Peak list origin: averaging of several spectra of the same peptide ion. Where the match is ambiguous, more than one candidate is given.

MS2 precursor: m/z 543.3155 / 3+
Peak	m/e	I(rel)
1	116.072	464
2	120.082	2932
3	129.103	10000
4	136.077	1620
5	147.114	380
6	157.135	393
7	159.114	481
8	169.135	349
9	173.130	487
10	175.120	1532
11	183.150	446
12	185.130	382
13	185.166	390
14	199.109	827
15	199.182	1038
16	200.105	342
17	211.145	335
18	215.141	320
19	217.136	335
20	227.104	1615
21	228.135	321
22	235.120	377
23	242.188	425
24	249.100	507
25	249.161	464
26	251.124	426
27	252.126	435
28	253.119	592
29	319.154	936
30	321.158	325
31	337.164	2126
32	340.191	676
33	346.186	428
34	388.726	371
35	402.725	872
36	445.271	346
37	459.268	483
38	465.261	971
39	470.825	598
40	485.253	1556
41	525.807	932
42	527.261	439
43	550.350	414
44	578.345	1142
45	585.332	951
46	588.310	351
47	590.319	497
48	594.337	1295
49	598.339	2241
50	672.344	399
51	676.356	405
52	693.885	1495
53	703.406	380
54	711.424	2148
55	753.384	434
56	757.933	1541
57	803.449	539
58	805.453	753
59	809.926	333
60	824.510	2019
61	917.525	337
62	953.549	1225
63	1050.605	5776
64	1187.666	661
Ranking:
#1 LKAQHPEILLFYR (prob. 0.99)
Elemental formula: C78H122N20O18 | Monoisotopic mass: 1626.9246 Da | Explained intensity: 60% | Source protein: DNA mismatch repair protein MutS (mutS, P23909) | Residues: 20-32 | Organism: Escherichia coli
Marked peaks: 120.082 is Imm-F; 136.077 is Imm-Y; 175.120 is y1; 199.109 is int. PE-CO; 200.105 is int. AQ; 227.104 is int. PE; 235.120 is int. HP; 242.188 is b2; 321.158 is y2-NH3; 337.164 is int. AQH; 340.191 is int. PEI; 402.725 is b7(2+); 459.268 is b8(2+); 465.261 is int. KAQH; 485.253 is y3; 525.807 is y8(2+); 550.350 is a5; 578.345 is b5; 585.332 is y9-H2O(2+); 594.337 is y9(2+); 598.339 is y4; 693.885 is y11(2+); 711.424 is y5; 757.933 is y12(2+); 824.510 is y6; 917.525 is b8; 953.549 is y7; 1050.605 is y8; 1187.666 is y9

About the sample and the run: Species of origin: Escherichia coli. The fragments were produced by HCD.